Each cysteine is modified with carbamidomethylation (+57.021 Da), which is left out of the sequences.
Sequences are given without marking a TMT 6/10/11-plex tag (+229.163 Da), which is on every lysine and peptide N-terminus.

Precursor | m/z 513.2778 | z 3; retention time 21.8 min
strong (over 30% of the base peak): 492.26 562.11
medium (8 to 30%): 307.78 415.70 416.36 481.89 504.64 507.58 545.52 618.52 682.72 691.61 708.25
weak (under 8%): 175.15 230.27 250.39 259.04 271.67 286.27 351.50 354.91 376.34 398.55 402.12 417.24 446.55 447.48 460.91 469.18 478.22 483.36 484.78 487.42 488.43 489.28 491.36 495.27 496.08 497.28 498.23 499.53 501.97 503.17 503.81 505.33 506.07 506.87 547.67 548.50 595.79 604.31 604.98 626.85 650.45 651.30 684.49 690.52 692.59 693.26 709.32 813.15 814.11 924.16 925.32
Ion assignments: 175.15 y1 | 307.78 b3²⁺ | 354.91 y5²⁺ | 415.70 b5²⁺ | 416.36 y3 | 417.24 y3 M+1 | 499.53 b2 | 507.58 parent-H2O³⁺ | 545.52 y4 | 562.11 b7²⁺ | 618.52 b8²⁺ | 682.72 b9²⁺ | 708.25 y5 | 709.32 y5 M+1
Plausible peptides:
1. IRDSEYEIQR, probability 99%
Chemical formula: C63[13C]4H109N18[15N]O22 | Calculated monoisotopic mass: 1536.8099 Da | Precursor error: +1.1 ppm | Matched intensity: 32% | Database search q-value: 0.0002 | Source protein: Centromere protein C (CENPC, Q03188) | Species: Homo sapiens | Order not fixed by the main ion series: I1-R2, S4-E5

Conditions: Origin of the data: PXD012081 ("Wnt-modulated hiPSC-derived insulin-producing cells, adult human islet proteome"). The sample was prepared from Homo sapiens. Sample conditions: run type: fraction series; material: hiPSC-derived pancreatic endocrine cells and adult pancreatic islets (mixed in TMT pool); extract: basic pH reversed-phase peptide fraction. The peptides come from proteins digested with trypsin. Instrument: Orbitrap Fusion; fragmentation: CID. Fragment m/z values are accurate only to about 0.5.